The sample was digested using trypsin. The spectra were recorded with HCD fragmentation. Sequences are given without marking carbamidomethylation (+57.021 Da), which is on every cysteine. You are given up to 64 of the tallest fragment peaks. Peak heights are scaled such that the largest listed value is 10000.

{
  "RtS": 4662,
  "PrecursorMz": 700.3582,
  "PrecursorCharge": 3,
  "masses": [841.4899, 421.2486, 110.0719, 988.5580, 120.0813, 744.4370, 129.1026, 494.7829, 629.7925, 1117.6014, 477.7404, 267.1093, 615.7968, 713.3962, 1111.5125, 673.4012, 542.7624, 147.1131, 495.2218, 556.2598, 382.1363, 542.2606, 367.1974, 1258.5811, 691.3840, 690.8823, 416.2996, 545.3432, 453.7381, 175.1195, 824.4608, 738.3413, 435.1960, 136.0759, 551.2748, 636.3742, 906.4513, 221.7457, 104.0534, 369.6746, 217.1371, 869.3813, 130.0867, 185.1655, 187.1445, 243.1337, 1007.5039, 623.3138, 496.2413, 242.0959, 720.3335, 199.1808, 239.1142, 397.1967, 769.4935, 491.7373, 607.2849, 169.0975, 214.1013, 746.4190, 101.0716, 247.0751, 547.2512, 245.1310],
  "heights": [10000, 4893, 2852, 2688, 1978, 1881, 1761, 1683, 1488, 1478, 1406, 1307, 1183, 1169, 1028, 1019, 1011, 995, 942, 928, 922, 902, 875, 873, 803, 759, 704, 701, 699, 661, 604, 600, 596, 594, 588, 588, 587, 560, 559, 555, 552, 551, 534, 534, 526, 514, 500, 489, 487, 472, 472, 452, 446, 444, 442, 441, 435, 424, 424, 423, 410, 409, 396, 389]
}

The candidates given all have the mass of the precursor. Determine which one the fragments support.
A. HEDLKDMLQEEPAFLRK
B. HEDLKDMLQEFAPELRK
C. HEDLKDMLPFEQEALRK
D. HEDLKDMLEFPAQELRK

D, i.e. HEDLKDMLEFPAQELRK.

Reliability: confident, 99%
Fragment ions: 147.1131 [y1] | 416.2996 [y3] | 545.3432 [y4] | 673.4012 [y5] | 744.4370 [y6] | 841.4899 [y7] | 421.2486 [y7 2+] | 988.5580 [y8] | 494.7829 [y8 2+] | 1117.6014 [y9] | 267.1093 [b2] | 382.1363 [b3] | 495.2218 [b4] | 623.3138 [b5] | 738.3413 [b6] | 369.6746 [b6 2+] | 869.3813 [b7] | 435.1960 [b7 2+] | 491.7373 [b8 2+] | 1111.5125 [b9] | 556.2598 [b9 2+] | 1258.5811 [b10] | 629.7925 [b10 2+] | 129.1026 [y1-H2O] | 130.0867 [y1-NH3] | 824.4608 [y7-NH3] | 720.3335 [b6-H2O] | 547.2512 [b9-H2O 2+] | 239.1142 [a2] | 169.0975 [int(PA)] | 217.1371 [int(ML-CO)] | 243.1337 [int(LE)] | 245.1310 [int(ML)] | 247.0751 [int(DM)] | 101.0716 [imm Q] | 104.0534 [imm M] | 110.0719 [imm H] | 120.0813 [imm F]